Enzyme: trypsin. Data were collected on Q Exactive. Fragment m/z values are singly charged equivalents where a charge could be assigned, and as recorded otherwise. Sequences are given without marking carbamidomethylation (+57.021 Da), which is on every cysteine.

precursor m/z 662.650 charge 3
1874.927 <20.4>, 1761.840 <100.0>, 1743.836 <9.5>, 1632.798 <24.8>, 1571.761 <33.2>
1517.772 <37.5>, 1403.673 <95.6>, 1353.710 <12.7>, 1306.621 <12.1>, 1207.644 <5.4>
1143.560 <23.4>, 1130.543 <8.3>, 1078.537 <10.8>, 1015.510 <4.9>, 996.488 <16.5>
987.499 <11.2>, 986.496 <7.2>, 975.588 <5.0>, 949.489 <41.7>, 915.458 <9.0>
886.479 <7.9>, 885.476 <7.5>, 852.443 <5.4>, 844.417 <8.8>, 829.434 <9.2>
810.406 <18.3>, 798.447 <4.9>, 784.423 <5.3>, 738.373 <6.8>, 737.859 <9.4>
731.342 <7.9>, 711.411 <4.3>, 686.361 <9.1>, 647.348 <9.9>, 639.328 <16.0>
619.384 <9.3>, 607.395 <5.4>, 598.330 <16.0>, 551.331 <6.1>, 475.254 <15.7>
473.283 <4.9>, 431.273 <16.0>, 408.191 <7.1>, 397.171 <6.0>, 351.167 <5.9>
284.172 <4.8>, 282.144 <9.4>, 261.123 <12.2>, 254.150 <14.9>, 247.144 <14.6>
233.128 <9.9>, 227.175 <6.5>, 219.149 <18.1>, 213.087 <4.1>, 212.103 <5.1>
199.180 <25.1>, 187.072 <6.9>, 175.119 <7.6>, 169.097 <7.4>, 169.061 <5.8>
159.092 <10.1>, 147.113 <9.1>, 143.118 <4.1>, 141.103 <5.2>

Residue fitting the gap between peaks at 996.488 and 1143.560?
A gap of 147.072 fits phenylalanine (F), residue mass 147.068.

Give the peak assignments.
147.113,y_1
431.273,y_3
647.348,y_5
810.406,y_6
996.488,y_7
1143.560,y_8
1306.621,y_9
1403.673,y_10
737.859,y_11^2
1571.761,y_12
187.072,b_2
169.061,b_2-18
282.144,b_3-18
397.171,b_4-18
408.191,int(PYF)
159.092,imm. W

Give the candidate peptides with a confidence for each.
EGIDPAPYFWYTDQRK
Match confidence: firm

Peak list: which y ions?
y1, y3, y5, y6, y7, y8, y9, y10, y11 and y12.

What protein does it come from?
Asparagine--tRNA ligase, cytoplasmic (NEMVEDRAFT_v1g184858, A7S2H8), residues 508 to 523; number of other genes with the same peptide: 1.

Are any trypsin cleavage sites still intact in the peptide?
The missed-cleavage count is 1, with no cut after R15.